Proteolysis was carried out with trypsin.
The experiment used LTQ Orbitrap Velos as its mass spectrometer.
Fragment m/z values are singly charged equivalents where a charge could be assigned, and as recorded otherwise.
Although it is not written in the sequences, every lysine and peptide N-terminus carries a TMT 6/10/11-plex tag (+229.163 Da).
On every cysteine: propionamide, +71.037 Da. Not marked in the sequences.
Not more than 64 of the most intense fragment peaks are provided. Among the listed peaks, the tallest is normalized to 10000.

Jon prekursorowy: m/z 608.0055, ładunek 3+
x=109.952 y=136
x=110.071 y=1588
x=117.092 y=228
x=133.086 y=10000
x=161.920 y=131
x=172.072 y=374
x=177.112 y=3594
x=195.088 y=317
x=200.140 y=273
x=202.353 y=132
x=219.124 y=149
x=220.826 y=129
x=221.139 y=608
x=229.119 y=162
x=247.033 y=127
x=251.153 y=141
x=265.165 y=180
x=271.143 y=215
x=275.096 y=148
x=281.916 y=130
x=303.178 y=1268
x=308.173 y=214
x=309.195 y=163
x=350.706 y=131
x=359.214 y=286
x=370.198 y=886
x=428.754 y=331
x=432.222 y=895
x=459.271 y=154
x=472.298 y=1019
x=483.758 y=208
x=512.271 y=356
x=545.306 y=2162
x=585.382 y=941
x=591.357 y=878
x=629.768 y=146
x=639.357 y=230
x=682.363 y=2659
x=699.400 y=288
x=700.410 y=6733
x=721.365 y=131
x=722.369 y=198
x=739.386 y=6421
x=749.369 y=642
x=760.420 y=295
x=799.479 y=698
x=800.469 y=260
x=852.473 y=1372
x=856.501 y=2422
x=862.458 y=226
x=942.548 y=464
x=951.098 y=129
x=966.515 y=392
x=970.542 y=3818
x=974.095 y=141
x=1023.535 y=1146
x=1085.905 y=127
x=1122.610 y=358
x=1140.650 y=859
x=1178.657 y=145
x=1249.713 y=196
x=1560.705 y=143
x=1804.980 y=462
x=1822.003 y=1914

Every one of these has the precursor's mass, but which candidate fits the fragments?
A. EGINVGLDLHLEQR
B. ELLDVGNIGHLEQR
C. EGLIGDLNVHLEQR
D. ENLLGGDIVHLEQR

Option B, ELLDVGNIGHLEQR.

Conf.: confident, 99%
Explained peaks: Imm-H 110.07, internal GN 172.07, internal GH 195.09, internal LD 229.12, internal HL 251.15, internal VGN 271.14, y2 303.18, internal IGH 308.17, b1 359.21, y6²⁺ 370.20, y3 432.22, b2 472.30, y8²⁺ 483.76, y9²⁺ 512.27, y4 545.31, b3 585.38, b10²⁺ 639.36, y5 682.36, b4 700.41, y6 739.39, b12²⁺ 760.42, b5 799.48, y7 852.47, b6 856.50, a7 942.55, y8 966.52, b7 970.54, y9 1023.54, y10 1122.61, b9 1140.65, precursor 1822.00